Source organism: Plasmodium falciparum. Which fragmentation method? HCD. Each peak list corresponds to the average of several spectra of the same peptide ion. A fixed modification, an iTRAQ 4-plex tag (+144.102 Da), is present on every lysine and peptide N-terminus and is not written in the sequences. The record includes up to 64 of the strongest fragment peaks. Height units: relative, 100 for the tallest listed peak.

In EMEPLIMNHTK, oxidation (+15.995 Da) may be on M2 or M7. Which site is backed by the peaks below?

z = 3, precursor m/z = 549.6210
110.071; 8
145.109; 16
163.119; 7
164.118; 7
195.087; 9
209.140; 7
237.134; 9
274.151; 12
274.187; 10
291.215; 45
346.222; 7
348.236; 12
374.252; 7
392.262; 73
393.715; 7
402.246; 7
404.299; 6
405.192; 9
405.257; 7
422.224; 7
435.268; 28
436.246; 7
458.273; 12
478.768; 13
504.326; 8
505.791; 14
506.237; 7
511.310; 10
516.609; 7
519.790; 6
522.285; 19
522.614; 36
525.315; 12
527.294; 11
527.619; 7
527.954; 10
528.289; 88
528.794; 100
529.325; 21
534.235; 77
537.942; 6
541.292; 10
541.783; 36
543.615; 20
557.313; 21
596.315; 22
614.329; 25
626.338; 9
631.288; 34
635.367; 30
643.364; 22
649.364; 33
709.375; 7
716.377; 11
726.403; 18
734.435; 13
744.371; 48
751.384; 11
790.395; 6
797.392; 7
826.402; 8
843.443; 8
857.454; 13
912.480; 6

The modification resides on M7; written in full, EMEPLIM[Oxidation]NHTK. M7 accounts for b3+ at 534.235, b4+ at 631.288 and b5+ at 744.371, which M2 cannot do.

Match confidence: 0.99
Assigned peaks: precursor-CH4SO+++ = 528.29, b3+ = 534.24, y2+ = 392.26, b5+ = 744.37, y1+ = 291.22, b4+ = 631.29, y4+ = 643.36, y3+ = 529.33, y8++ = 557.31, precursor-H2O+++ = 543.62, y5-CH4SO+ = 726.40, whole tag = 145.11, b6+ = 857.45, b1+ = 274.15, y8-CH4SO++ = 525.32, a5+ = 716.38, y1-NH3+ = 274.19, y3-H2O+ = 511.31, b2+ = 405.19, y4-NH3+ = 626.34, imm(H) = 110.07, y2-H2O+ = 374.25, a3+ = 506.24, y5+ = 790.40